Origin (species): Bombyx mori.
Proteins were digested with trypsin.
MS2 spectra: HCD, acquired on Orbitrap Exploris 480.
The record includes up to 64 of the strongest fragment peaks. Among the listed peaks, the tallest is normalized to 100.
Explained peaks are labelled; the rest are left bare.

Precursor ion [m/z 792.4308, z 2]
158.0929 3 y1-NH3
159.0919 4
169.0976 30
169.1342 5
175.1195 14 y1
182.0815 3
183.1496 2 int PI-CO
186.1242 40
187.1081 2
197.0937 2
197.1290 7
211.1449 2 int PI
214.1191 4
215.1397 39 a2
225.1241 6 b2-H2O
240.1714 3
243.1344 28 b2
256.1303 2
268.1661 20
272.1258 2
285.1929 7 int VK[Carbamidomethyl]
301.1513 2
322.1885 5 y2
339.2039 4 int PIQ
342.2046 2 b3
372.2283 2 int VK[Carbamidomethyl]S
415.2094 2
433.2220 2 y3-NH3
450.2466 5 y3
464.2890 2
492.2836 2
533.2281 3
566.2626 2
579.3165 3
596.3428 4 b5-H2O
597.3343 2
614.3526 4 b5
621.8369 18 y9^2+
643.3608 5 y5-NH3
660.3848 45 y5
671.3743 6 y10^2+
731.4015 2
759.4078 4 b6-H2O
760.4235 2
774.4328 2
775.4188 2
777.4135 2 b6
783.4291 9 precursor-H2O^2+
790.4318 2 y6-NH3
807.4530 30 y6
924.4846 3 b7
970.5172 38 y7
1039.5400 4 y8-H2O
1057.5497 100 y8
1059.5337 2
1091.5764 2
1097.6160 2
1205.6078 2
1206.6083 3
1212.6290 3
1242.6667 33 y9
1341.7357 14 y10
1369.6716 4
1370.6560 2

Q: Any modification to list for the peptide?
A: Yes, as follows: carbamidomethylation on K4.

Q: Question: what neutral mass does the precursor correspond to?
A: Result 1582.847 Da; calc: (m/z − 1.00728) × 2.

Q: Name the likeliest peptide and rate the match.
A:
1. EIVK[Carbamidomethyl]SYFPIQFR, probability 90%